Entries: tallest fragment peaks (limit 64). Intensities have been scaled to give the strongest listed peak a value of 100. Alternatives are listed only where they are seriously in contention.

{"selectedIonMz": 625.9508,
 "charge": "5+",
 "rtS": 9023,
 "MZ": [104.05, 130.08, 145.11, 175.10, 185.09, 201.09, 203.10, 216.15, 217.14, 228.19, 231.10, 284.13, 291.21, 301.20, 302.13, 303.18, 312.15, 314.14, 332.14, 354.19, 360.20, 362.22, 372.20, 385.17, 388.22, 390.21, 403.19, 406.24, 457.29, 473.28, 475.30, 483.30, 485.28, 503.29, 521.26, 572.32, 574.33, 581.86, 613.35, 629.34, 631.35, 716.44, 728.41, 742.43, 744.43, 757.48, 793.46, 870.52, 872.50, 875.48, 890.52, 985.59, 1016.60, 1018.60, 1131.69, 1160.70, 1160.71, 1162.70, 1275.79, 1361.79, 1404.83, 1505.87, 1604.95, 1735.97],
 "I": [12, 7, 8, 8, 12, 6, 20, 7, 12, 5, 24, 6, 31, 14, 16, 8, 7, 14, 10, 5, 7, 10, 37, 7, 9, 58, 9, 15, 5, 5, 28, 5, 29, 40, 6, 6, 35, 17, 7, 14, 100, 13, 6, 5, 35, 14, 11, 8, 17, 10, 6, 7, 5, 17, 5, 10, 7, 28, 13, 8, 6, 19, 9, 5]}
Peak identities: {"291.21": "y1", "406.24": "y2", "521.26": "y3", "793.46": "y4", "1162.70": "y6", "581.86": "y6 2+", "1275.79": "y7", "1404.83": "y8", "1505.87": "y9", "1604.95": "y10", "1735.97": "y11", "216.15": "b1", "303.18": "b2", "390.21": "b3", "503.29": "b4", "574.33": "b5", "631.35": "b6", "744.43": "b7", "875.48": "b8", "372.20": "b3-H2O", "485.28": "b4-H2O", "362.22": "a3", "475.30": "a4", "716.44": "a7", "185.09": "int. TT-H2O", "201.09": "int. EA", "203.10": "int. TT", "302.13": "int. TEA", "314.14": "int. TTE-H2O", "332.14": "int. TTE", "757.48": "int. PK[+144.1021]K[+144.1021]D", "872.50": "int. PK[+144.1021]K[+144.1021]DD", "104.05": "imm M", "145.11": "intact tag"}
Best candidate: [+144.1021]-ASSIAGLMITTEAMVTELPK[+144.1021]K[+144.1021]DDK[+144.1021]
How sure: very high
Elemental formula: C125[13C]12H237N31[15N]4O42S2
Precursor mass error: -1.1 ppm
Explained intensity: 74%
Bonds covered: 18 of 23
Source protein: Chaperonin GroEL (groEL, B5EN19)
Position in protein: 507-530
Precursor neutral mass: 3124.718 Da
Residues the ladder does not order: I9-A13, P19-K20

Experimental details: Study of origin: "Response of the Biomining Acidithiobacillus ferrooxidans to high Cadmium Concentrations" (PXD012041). The biological source of the sample is Acidithiobacillus ferrooxidans ATCC 53993. The sample: strain: ATCC 53993; material: cells; itraq mix: control (114), adapted to 100 mM CdSO4 (115), 60 min shock in 75 mM CdSO4 (116). The proteins underwent trypsin digestion. The mass spectrometer used for acquisition was TripleTOF 5600.